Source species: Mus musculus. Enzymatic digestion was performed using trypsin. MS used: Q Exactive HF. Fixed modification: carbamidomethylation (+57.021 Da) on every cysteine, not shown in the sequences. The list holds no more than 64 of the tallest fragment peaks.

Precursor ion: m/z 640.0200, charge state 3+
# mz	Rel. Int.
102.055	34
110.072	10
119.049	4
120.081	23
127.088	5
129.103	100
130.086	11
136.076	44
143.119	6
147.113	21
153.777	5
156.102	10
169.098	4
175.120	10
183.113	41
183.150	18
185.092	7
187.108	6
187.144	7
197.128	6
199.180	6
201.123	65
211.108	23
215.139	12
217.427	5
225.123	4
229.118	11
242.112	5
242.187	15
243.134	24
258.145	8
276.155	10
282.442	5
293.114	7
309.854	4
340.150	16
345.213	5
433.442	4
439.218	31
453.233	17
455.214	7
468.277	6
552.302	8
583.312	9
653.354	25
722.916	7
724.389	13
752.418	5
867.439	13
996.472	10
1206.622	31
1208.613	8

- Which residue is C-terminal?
  Lysine (K)

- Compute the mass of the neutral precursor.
  1917.038 Da, which is the difference m/z − 1.00728 multiplied by 3.

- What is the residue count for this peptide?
  A total of 16 residues.

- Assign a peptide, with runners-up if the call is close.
  EVELLKPIEDVTIYEK
Chance of being right: 99%
Could also be: none

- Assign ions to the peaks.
  a1 (102.055), y1-H2O (129.103), y1-NH3 (130.086), imm(Y) (136.076), y1 (147.113), TI-CO internal (187.144), TI-H2O internal (197.128), a2 (201.123), b2-H2O (211.108), TI internal (215.139), EL-H2O internal (225.123), b2 (229.118), LK internal (242.187), EL internal (243.134), y2-H2O (258.145), y2 (276.155), YE internal (293.114), b3-H2O (340.150), y3 (439.218), b4-H2O (453.233), PIED internal (455.214), y4 (552.302), y5 (653.354), y6 (752.418), y7 (867.439), y10 (1206.622)

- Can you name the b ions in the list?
  b2.

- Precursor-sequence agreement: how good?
  The m/z should be 640.0188 in theory, so the error is +1.8 ppm.